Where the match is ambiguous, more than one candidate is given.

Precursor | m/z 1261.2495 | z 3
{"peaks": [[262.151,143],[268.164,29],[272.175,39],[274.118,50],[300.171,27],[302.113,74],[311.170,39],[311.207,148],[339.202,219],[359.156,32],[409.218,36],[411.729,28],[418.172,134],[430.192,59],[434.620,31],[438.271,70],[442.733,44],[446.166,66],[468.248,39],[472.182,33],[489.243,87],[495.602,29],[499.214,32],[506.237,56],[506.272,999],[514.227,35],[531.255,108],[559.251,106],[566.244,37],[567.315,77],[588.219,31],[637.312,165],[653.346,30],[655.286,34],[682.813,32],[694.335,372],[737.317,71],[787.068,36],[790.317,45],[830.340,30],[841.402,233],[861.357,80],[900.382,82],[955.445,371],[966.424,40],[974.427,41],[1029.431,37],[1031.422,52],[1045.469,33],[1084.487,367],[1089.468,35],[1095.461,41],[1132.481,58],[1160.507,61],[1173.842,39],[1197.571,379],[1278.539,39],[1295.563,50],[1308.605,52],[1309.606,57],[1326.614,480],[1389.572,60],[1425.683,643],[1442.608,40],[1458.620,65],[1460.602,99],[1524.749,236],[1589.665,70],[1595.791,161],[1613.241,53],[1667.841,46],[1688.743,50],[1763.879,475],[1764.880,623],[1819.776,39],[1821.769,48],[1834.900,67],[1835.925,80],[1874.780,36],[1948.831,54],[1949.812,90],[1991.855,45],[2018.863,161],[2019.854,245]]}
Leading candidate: GSDWLGDQDAIHYMTEQAPAAVVELENFGMPFSR (secure)
Precursor error: +2.1 ppm
Explained intensity: 78%
Backbone bonds with an ion: 20 of 33
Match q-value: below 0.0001
Neutral mass: 3780.727 Da
Order not shown by the fragments: G1-W4, G6-H12, T15-Q17, P19-A20, S33-R34
Peak annotations: 262.15: y2 | 272.18: int(WL-CO) | 274.12: int(DW-CO) | 300.17: int(WL) | 302.11: int(DW) | 311.17: int(APAA) | 339.20: int(PAAV) | 359.16: int(TEQ) | 409.22: y3 | 418.17: a4 | 430.19: int(TEQA) | 438.27: int(PAAVV) | 446.17: b4 | 489.24: y4-NH3 | 506.27: y4 | 531.26: a5 | 559.25: b5 | 567.32: int(PAAVVE) | 637.31: y5 | 694.34: y6 | 841.40: y7 | 955.45: y8 | 1084.49: y9 | 1197.57: y10 | 1278.54: b12-NH3 | 1295.56: b12 | 1308.61: y11-H2O | 1309.61: y11-H2O M+1 | 1326.61: y11 | 1425.68: y12 | 1458.62: b13 | 1524.75: y13 | 1589.67: b14 | 1595.79: y14 | 1763.88: y16 | 1764.88: y16 M+1 | 1834.90: y17 | 2018.86: b18 | 2019.85: b18 M+1

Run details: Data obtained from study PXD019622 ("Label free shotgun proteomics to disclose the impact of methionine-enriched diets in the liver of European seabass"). The biological material was derived from Dicentrarchus labrax. Experimental condition: material: liver; time: 85 days of feeding. Protein cleavage by trypsin. Spectra from Q Exactive.